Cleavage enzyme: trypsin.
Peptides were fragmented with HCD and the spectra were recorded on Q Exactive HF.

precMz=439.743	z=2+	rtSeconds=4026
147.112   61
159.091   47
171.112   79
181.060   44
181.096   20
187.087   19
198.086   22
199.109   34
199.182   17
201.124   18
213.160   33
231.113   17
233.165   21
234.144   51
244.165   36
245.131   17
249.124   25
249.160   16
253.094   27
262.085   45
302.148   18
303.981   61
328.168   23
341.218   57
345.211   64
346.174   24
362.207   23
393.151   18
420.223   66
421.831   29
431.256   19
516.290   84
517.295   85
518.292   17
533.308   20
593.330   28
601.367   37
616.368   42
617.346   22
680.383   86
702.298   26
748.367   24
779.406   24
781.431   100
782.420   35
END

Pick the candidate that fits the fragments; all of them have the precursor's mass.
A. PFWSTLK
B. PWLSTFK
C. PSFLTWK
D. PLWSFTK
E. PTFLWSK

The peptide is PTFLWSK (E).

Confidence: confident, 99%
Matched peaks:
- y1, 147.112
- immonium W, 159.091
- a2, 171.112
- b2-H2O, 181.096
- b2, 199.109
- int(TF-H2O), 231.113
- y2, 234.144
- int(TF), 249.124
- b3-H2O, 328.168
- b3, 346.174
- int(TFL), 362.207
- y3, 420.223
- y4-NH3, 516.290
- y4, 533.308
- y5, 680.383
- y6, 781.431